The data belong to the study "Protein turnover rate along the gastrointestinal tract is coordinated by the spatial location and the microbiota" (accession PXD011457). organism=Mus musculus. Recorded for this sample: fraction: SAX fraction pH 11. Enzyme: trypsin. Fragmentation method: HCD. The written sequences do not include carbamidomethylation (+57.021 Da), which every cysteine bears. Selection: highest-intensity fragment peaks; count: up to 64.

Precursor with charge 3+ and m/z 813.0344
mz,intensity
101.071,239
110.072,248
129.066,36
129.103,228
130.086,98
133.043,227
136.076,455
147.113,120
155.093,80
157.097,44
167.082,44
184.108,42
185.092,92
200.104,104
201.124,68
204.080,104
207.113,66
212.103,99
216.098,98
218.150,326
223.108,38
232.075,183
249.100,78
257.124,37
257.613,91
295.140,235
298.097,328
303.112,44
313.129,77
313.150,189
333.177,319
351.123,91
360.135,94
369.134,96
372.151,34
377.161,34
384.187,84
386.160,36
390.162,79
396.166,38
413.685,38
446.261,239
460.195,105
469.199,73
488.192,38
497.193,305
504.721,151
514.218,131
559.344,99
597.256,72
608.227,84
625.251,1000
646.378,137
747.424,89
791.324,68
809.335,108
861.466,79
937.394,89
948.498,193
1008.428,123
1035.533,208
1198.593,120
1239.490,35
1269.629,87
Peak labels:
147.113,y1
218.150,y2
333.177,y3
446.261,y4
559.344,y5
646.378,y6
747.424,y7
861.466,y8
948.498,y9
1035.533,y10
1198.593,y11
1269.629,y12
298.097,b2
369.134,b3
497.193,b4
249.100,b4++
625.251,b5
313.129,b5++
809.335,b7
937.394,b8
469.199,b8++
1008.428,b9
504.721,b9++
1239.490,b11
129.103,y1-H2O
130.086,y1-NH3
201.124,y2-NH3
351.123,b3-H2O
608.227,b5-NH3
791.324,b7-H2O
396.166,b7-H2O++
460.195,b8-H2O++
597.256,a5
157.097,internal PS-CO
167.082,internal PS-H2O
185.092,internal PS
200.104,internal AQ
204.080,internal CA-CO
216.098,internal SQ
232.075,internal CA
257.124,internal QQ
295.140,internal QPS-H2O
303.112,internal ACA
313.150,internal QPS
360.135,internal CAQ
384.187,internal PSQA
390.162,internal SSNT
488.192,internal CAQQ
101.071,imm(Q)
110.072,imm(H)
133.043,imm(C(cam))
136.076,imm(Y)
Best match: HCAQQPSQACAYSSNTSLLDAK, probability 99%
Molecular formula: C99H157N31O37S2
Calculated monoisotopic mass: 2436.0798 Da
Error: +0.6 ppm
Intensity explained: 92%
Backbone bonds with an ion: 19 of 21
Protein's organism: Mus musculus
Measured neutral mass: 2436.081 Da
Order not fixed by the main ion series: H1-C2, P6-S7